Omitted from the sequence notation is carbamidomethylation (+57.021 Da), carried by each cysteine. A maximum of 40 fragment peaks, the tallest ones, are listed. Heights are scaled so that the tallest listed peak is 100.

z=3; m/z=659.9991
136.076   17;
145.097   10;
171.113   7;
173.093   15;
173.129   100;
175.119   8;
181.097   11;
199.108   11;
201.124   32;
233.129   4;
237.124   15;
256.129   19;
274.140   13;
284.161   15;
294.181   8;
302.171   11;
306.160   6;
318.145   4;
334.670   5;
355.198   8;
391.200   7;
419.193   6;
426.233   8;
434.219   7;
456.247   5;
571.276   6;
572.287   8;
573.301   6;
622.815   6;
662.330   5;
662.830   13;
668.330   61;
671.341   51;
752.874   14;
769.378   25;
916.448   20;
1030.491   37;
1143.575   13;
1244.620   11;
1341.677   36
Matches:
#1 SITATYPTLNFTPHQMR, probability 99%
PTMs: none
Formula: C88H136N24O26S
Calculated mass: 1976.9778 Da
Mass error: -1.2 ppm
Explained intensity: 93%
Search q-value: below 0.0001
Order taken from the database: S1-I2, A4-T5
Peaks accounted for: 136.076 imm(Y); 145.097 int. TA-CO; 171.113 int. PT-CO; 173.093 int. TA; 173.129 a(2); 175.119 y(1); 181.097 int. PT-H2O; 199.108 int. PT; 201.124 b(2); 256.129 int. TAT-H2O; 274.140 int. TAT; 284.161 b(3)-H2O; 302.171 b(3); 306.160 y(2); 334.670 y(5) 2+; 355.198 b(4)-H2O; 426.233 int. PTLN; 434.219 y(3); 456.247 b(5)-H2O; 571.276 y(4); 572.287 y(9) 2+; 573.301 int. PTLNF; 622.815 y(10) 2+; 662.330 y(11)-H2O 2+; 662.830 y(11)-NH3 2+; 668.330 y(5); 671.341 y(11) 2+; 752.874 y(12) 2+; 769.378 y(6); 916.448 y(7); 1030.491 y(8); 1143.575 y(9); 1244.620 y(10); 1341.677 y(11)

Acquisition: Species: Ectocarpus siliculosus. The sample: strain: Ec32; material: histones from isolated nuclei; extract: acid-extracted histones, SDS-PAGE gel band, protease digest. The digestion used trypsin. The fragmentation method was HCD, and the measurements were made on Q Exactive HF-X.